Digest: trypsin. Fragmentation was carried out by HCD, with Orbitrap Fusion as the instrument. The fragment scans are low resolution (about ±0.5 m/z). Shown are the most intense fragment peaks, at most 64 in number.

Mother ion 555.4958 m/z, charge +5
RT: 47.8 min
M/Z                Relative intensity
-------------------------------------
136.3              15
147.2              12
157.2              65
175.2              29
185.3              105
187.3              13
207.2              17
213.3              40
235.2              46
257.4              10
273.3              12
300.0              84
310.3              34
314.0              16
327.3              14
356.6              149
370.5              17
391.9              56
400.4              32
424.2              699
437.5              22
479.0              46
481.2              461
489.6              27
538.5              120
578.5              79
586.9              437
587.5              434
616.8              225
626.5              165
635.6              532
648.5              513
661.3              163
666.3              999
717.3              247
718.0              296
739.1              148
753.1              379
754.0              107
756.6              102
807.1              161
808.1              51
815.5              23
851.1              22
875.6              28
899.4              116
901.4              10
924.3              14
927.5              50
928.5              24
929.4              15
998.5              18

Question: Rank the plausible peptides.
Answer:
1) LAGRDLLSTPHTNGAPPDSGFLRPQR (prob. 99%)

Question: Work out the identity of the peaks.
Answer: y11++ (635.6), y8++ (481.2), y10++ (586.9), b15++ (753.1), y17+++ (616.8), b6+ (626.5), y15++ (807.1), b2+ (185.3), y14++ (756.6), b9+ (927.5), b14+++ (479.0), y3+ (400.4), y1+ (175.2), y16++ (875.6), b9+ 13C (928.5), y7++ (437.5)

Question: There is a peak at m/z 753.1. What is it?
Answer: mz=753.1; ion=b15++; description=the first 15 residues (LAGRDLLSTPHTNGA), charge 2+

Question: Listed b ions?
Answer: b2, b6, b9, b14 and b15.

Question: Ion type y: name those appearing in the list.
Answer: y1, y3, y7, y8, y10, y11, y14, y15, y16 and y17.